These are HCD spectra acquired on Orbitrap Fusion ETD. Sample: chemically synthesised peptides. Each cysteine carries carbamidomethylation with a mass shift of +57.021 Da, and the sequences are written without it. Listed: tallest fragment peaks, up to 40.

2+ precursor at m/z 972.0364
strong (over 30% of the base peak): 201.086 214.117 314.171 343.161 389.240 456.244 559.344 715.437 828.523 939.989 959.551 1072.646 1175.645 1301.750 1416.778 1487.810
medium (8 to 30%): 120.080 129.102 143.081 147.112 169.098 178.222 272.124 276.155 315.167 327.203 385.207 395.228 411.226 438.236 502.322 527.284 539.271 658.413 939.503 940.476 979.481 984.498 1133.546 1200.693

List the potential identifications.
AAAELADTQLMLGVGLIEK
Probability: 0.90

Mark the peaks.
* 147.11 = y1
* 276.16 = y2
* 389.24 = y3
* 502.32 = y4
* 559.34 = y5
* 658.41 = y6
* 715.44 = y7
* 828.52 = y8
* 959.55 = y9
* 1072.65 = y10
* 1200.69 = y11
* 1301.75 = y12
* 1416.78 = y13
* 1487.81 = y14
* 143.08 = b2
* 214.12 = b3
* 343.16 = b4
* 456.24 = b5
* 527.28 = b6
* 984.50 = b10
* 129.10 = y1-H2O
* 438.24 = b5-H2O
* 315.17 = a4
* 201.09 = internal AE
* 272.12 = internal AAE
* 314.17 = internal AEL
* 327.20 = internal LGVG
* 385.21 = internal AAEL

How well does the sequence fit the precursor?
A theoretical m/z of 972.0295 puts the error at +7.1 ppm.

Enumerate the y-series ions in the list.
y1, y2, y3, y4, y5, y6, y7, y8, y9, y10, y11, y12, y13 and y14.

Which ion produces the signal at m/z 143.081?
Ion: b2. m/z: 143.081. Corresponds to the first 2 residues (AA), charge 1+.